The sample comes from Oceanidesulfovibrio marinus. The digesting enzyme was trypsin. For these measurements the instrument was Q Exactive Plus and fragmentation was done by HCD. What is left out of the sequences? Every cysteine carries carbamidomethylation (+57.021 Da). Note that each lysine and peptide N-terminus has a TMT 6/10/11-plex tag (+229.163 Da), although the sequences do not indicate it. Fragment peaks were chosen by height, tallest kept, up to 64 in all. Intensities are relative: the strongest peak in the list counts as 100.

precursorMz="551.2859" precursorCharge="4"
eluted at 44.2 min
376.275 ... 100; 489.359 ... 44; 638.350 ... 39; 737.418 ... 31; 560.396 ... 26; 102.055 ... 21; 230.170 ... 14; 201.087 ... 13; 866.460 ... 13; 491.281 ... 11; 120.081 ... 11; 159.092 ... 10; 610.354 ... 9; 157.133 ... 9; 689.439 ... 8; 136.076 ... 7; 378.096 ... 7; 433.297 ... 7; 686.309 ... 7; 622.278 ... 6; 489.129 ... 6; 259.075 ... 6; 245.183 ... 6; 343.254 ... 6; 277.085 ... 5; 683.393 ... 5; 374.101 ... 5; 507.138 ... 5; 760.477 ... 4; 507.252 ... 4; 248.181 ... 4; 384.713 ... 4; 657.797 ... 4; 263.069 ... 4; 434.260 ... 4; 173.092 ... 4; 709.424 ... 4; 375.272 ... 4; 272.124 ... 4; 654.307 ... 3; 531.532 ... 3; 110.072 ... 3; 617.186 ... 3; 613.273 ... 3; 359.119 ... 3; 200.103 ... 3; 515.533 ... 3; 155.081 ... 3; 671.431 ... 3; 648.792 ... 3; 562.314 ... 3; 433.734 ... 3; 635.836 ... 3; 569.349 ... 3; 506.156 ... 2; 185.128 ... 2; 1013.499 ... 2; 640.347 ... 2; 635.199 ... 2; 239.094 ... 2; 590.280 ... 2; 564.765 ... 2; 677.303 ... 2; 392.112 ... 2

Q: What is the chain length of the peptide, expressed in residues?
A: 17 residues.

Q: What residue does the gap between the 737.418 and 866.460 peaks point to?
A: The match is glutamate (E): gap 129.042, residue mass 129.043.

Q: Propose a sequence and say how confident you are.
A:
1. GFGFVEM[Oxidation]DDAGAAEAIK (confidence 99%)

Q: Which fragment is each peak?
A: 102.055 is Imm-E; 120.081 is Imm-F; 157.133 is internal-AI-28; 173.092 is internal-AE-28; 185.128 is internal-AI; 200.103 is internal-AGA; 201.087 is internal-AE; 230.170 is tag ion; 245.183 is y2(2+); 259.075 is internal-EM[Oxidation]-18; 263.069 is internal-M[Oxidation]D; 272.124 is internal-AAE; 277.085 is internal-EM[Oxidation]; 359.119 is internal-DDAG; 374.101 is internal-EM[Oxidation]D-18; 376.275 is y1; 378.096 is internal-M[Oxidation]DD; 392.112 is internal-EM[Oxidation]D; 434.260 is b2; 489.359 is y2; 491.281 is b3; 507.138 is internal-EM[Oxidation]DD; 560.396 is y3; 610.354 is a4; 638.350 is b4; 671.431 is y4-18; 689.439 is y4; 709.424 is a5; 737.418 is b5; 760.477 is y5; 866.460 is b6; 1013.499 is b7

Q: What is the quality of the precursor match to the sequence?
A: Theoretical m/z = 551.2843, thus error = +2.9 ppm.

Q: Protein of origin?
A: RNA-binding protein (DQK91_13565, A0A6P1ZFQ6), residues 45 to 61.

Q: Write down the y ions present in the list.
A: y1, y2, y3, y4 and y5.

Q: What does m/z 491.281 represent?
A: m/z 491.281 = b3; the first 3 residues (GFG), charge 1+.